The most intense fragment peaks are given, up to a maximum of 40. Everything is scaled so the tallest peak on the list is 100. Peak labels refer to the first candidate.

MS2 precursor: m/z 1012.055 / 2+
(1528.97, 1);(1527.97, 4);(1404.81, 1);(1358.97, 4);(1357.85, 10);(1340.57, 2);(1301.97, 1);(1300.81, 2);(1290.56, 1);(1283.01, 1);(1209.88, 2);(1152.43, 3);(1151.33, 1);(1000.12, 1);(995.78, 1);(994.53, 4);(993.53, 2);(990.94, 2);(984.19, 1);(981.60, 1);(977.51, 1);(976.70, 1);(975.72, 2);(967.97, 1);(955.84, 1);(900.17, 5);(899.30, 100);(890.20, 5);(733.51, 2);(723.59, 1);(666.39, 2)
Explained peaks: 899.30 (y18++), 1357.85 (y13), 890.20 (y18-H2O++), 1358.97 (y13 isotope), 1527.97 (y15), 666.39 (b7), 1300.81 (y12), 733.51 (y7), 1528.97 (y15 isotope), 1301.97 (y12 isotope)
Top candidate: LLPGDGIGPEVLESATDVLK - 90%
Formula: C90H151N21O31 | Theoretical neutral mass: 2022.0885 Da | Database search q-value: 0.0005 | Measured neutral mass: 2022.095 Da | Order not shown by the fragments: P3-D5, G6-I7, P9-E13, S14-K20

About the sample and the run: Organism(s): Bacillus subtilis subsp. subtilis str. 168. Experimental condition: strain: 168 trp+; material: cells (intracellular proteins); extract: Lys-C digest; method: LTQ Orbitrap Elite, CID. Peptides were fragmented with CID. MS2 resolution: low (0.5 m/z tolerance).